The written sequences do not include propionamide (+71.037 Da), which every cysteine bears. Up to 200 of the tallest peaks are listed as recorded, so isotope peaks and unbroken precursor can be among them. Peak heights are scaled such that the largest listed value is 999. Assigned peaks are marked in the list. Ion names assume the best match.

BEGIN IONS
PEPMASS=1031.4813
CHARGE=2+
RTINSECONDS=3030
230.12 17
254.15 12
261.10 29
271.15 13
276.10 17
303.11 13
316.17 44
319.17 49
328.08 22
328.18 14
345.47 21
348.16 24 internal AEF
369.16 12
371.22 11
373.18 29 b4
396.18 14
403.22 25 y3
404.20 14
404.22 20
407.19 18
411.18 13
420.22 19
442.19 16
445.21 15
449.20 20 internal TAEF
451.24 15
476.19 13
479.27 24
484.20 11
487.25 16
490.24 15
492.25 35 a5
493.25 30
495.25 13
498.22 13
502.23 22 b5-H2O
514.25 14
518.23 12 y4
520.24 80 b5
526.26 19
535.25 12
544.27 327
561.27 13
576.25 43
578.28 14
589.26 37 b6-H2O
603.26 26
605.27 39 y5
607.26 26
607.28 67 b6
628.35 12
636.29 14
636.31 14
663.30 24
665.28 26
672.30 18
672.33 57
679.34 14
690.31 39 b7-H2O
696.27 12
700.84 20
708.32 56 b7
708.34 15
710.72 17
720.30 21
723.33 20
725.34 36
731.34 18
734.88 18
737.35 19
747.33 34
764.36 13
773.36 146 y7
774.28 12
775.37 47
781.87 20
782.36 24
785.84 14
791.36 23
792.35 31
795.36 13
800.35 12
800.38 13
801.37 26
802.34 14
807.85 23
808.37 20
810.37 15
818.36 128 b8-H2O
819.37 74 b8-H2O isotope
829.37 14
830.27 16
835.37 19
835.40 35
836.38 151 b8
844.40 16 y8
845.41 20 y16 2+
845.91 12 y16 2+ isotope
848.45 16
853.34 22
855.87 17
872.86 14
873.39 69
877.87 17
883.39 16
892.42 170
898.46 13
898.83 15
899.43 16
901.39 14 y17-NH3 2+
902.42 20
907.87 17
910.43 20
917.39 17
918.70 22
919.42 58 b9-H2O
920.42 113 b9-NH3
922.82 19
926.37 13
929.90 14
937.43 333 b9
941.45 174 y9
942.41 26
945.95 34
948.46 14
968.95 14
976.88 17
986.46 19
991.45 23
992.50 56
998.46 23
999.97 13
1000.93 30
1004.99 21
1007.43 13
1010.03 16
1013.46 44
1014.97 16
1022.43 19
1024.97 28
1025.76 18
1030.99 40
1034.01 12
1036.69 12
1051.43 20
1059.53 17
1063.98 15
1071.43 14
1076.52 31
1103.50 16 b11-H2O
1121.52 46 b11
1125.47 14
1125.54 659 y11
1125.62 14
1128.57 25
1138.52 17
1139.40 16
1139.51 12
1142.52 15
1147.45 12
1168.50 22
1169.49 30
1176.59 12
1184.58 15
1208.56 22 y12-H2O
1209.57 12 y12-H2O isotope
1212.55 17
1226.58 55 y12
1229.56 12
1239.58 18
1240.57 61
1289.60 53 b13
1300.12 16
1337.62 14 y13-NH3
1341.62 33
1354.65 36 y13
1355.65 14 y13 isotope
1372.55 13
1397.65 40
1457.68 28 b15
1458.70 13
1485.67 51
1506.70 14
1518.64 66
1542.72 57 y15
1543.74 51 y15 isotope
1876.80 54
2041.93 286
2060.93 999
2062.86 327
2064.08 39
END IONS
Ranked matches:
- ATAEFSTQTPSPAPASDMPR | 99%
Calculated mass: 2060.9473 Da; Precursor error: +0.4 ppm; Matched intensity: 35%; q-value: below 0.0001; Protein: Protein bassoon (BSN, Q9UPA5); Organism: Homo sapiens; Neutral mass: 2060.948 Da; Residues whose order the peaks leave open: A1-E4, P10-S11, P14-A15, M18-R20
Probable second peptide in the scan: ALMMESGTTM(+15.99)VGYQPQGDK [z=2] - 316.17 = b3, 544.27 = y5, 576.25 = b5, 672.33 = y6, 835.40 = y7, 892.42 = y8, 1138.52 = y10, 1168.50 = b11, 1397.65 = y13

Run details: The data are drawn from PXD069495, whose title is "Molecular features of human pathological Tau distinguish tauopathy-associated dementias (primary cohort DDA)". The sample is from Homo sapiens. Enzymatic digestion was performed using trypsin. Run on timsTOF Pro.